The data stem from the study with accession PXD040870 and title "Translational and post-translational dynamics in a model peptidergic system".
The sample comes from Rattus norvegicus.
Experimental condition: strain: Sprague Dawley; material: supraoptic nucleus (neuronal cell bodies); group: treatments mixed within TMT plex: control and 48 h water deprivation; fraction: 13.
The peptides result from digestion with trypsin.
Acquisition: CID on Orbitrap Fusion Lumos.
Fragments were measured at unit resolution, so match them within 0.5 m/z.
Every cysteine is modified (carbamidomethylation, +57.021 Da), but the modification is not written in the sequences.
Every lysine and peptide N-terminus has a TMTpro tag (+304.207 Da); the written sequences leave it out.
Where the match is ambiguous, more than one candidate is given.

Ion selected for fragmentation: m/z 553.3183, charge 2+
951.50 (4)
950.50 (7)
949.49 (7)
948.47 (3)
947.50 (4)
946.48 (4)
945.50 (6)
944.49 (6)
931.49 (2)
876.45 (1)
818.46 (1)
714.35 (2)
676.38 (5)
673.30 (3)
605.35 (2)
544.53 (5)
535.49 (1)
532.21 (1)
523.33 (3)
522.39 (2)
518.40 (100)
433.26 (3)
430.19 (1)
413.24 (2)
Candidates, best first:
#1 SAAAAPGTR (90%)
Monoisotopic mass: 1104.6212 Da
Precursor mass error: +0.8 ppm
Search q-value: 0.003
Protein match: Heterogeneous nuclear ribonucleoprotein D-like (Hnrnpdl, A0A0G2KAZ7)
Residues: 98-106
Peak identities: 544.53 [precursor-H2O++]; 605.35 [b4]; 676.38 [b5]; 931.49 [b8]